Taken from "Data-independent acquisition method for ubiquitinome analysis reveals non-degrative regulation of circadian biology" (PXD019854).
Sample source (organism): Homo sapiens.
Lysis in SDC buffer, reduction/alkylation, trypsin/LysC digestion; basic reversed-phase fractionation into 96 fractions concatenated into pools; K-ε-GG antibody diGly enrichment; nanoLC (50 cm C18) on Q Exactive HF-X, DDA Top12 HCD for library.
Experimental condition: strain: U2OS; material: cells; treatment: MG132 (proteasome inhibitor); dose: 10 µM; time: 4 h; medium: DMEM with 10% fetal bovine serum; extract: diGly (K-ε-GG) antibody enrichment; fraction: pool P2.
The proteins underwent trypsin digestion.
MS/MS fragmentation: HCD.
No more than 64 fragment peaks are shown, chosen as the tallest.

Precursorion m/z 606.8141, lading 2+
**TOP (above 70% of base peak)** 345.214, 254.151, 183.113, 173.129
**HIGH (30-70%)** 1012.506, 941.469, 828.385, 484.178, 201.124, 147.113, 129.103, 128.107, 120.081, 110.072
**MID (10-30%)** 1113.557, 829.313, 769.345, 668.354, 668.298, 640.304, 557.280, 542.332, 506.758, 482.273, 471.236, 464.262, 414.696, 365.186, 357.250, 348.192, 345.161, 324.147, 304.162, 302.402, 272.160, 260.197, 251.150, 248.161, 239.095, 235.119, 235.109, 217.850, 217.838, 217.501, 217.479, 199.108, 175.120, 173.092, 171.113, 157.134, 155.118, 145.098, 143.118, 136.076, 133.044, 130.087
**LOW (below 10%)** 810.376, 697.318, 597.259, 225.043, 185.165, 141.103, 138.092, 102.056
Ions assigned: y3 at 345.214; a2 at 173.129; b2-18 at 183.113; b3-18 at 254.151; imm(H) at 110.072; b2 at 201.124; y6 at 828.385; y8 at 1012.506; y1 at 147.113; y1-18 at 129.103; internal C(cam)WH at 484.178; y7 at 941.469; internal HP at 235.119; y5 at 668.354; y4-18 at 464.262; internal TA at 173.092; y2 at 248.161; y4 at 482.273; y7^2+ at 471.236; internal TA-28 at 145.098; y1-17 at 130.087; b3 at 272.160; y8^2+ at 506.758; y9 at 1113.557; internal ALC(cam) at 345.161; imm(C(cam)) at 133.044; internal WH at 324.147; internal PT at 199.108; y6^2+ at 414.696; internal PT-28 at 171.113; y9^2+ at 557.280; y6-18 at 810.376; internal LC(cam)WH at 597.259
Peptide: VTALC(cam)WHPTK 99%
Mods: carbamidomethylation on C5
Elemental formula: C55H85N15O14S
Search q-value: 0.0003
Protein match: Gem-associated protein 5 (GEMIN5, Q8TEQ6)
Organism: Homo sapiens